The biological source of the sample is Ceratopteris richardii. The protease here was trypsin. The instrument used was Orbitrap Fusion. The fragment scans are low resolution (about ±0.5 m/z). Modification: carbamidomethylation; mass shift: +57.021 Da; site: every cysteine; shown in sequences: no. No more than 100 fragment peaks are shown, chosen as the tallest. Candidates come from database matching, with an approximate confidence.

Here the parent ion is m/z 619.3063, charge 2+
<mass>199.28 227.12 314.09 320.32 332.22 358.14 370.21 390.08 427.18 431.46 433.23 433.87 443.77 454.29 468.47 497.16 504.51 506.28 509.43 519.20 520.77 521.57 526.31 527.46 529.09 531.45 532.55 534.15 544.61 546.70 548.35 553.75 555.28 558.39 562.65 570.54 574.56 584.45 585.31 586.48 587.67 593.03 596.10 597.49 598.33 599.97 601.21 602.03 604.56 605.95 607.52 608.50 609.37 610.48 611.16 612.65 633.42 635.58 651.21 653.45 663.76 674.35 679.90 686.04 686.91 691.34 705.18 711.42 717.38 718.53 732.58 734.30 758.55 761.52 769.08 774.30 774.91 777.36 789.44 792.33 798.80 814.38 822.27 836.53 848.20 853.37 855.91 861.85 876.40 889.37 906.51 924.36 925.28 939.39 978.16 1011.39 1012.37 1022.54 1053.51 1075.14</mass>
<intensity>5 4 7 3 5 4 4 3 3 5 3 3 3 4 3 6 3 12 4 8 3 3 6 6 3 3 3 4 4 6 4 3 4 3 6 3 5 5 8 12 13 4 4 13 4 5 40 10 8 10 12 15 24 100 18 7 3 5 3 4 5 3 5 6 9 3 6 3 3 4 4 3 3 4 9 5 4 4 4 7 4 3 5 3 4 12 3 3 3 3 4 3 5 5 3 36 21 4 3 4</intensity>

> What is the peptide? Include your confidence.
ILSAYQNADDK [0.90]

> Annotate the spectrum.
- parent-H2O++, 610.48
- y9, 1011.39
- y9 isotope, 1012.37
- parent-NH3++, 611.16
- y7, 853.37
- y9++, 506.28
- b3, 314.09
- b5, 548.35
- b2, 227.12
- y8, 924.36

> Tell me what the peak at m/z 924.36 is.
m/z 924.36 represents y8, namely the last 8 residues (AYQNADDK), charge 1+.

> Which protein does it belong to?
Alpha-N-acetylglucosaminidase (KP509_08G024500, A0A8T2U6N3), residues 617 to 627.

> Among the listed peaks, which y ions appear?
y7, y8 and y9.

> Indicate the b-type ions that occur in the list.
b2, b3 and b5.